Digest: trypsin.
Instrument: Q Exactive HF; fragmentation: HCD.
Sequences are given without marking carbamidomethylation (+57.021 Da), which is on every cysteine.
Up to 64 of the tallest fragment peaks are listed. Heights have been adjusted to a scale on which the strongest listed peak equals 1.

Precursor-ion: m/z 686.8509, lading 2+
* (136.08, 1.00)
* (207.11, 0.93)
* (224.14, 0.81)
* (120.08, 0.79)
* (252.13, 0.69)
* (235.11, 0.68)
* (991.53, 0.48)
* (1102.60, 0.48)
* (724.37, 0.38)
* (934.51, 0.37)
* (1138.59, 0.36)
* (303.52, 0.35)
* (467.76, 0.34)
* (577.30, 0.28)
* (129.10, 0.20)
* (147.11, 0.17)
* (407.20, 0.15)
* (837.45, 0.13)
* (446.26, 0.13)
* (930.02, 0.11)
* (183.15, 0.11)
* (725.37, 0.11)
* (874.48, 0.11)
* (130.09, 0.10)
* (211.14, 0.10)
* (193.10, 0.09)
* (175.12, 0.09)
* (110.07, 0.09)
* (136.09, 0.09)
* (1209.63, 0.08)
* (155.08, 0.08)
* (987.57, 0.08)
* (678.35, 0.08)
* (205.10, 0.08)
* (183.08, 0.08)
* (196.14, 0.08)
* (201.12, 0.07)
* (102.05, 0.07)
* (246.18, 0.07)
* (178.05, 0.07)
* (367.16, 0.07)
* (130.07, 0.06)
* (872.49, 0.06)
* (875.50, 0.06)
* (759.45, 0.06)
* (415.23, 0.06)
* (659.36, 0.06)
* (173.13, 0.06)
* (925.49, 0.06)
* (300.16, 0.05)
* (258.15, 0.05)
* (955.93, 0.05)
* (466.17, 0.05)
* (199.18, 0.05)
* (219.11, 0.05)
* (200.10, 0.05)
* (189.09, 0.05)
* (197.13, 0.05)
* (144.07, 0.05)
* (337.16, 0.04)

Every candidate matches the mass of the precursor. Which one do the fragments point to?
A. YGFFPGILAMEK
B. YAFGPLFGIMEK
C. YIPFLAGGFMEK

Option: B; peptide: YAFGPLFGIMEK.

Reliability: fairly confident
Marked peaks:
m/z 147.11: y1
m/z 407.20: y3
m/z 577.30: y5
m/z 724.37: y6
m/z 837.45: y7
m/z 934.51: y8
m/z 467.76: y8++
m/z 991.53: y9
m/z 1138.59: y10
m/z 1209.63: y11
m/z 235.11: b2
m/z 129.10: y1-H2O
m/z 130.09: y1-NH3
m/z 258.15: y2-H2O
m/z 207.11: a2
m/z 678.35: precursor-NH3++
m/z 155.08: internal GP
m/z 183.15: internal PL-CO
m/z 205.10: internal FG
m/z 211.14: internal PL
m/z 219.11: internal AF
m/z 415.23: internal FGPL
m/z 659.36: internal PLFGIM
m/z 102.05: imm E
m/z 120.08: imm F
m/z 136.08: imm Y